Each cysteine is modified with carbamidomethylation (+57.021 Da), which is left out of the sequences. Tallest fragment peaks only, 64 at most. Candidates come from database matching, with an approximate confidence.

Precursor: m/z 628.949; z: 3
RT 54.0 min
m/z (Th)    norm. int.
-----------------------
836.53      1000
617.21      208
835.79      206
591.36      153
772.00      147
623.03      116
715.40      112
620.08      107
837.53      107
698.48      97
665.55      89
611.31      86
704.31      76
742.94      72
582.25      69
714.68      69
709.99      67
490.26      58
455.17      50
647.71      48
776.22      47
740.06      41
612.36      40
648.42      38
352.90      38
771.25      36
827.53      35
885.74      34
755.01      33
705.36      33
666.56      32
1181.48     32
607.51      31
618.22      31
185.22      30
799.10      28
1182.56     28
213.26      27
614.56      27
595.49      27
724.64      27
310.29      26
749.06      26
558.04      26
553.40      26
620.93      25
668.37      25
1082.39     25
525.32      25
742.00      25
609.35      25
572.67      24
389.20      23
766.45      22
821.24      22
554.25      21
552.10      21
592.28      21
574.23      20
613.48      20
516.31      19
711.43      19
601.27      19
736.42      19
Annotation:
490.26 y4
704.31 y6 +LT
749.06 y14++
389.20 b4
821.24 b8
1082.39 b11 +FGG
1181.48 b12 +V
698.48 b14++ +LT
799.10 b16++ +NS
591.36 y5 or b12++
623.03 precursor-H2O+++
705.36 y6 M+1
1182.56 b12 M+1
Plausible peptides:
1) SDGEGPYDFGGVLTNSNR	0.90
Mods: none | Molecular formula: C79H117N23O31 | Monoisotopic mass: 1883.8286 Da | Explained intensity: 17% | Bond coverage: 6 of 17 | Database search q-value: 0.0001

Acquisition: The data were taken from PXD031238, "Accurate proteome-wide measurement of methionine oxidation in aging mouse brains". The biological source of the sample is Mus musculus. Sample conditions: strain: C57BL/6; material: brain cortex. Enzymatic digestion was performed using trypsin. How were the spectra acquired? On Orbitrap Fusion Lumos, using CID. Fragments were measured at unit resolution, so match them within 0.5 m/z.